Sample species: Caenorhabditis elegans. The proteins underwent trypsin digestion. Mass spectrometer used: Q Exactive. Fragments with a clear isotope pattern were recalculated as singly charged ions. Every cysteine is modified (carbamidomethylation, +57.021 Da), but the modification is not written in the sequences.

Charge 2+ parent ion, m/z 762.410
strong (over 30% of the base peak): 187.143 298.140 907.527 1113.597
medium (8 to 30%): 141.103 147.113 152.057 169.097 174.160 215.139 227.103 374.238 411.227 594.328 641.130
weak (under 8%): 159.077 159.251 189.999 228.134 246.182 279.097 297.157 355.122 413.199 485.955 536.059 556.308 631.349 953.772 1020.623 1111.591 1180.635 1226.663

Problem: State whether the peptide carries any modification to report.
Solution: Modifications to report: none.

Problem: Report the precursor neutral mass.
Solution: Computed: 1522.805 Da. Method: (m/z − 1.00728) × 2.

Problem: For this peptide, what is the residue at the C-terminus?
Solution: K (lysine).

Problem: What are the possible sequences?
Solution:
1) TIECISLIGYAVGK - 99%

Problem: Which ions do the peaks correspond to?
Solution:
y1 147.113
y4 374.238
y6 594.328
y9 907.527
y10 1020.623
y11 1180.635
b2 215.139
a2 187.143
AVG internal 228.134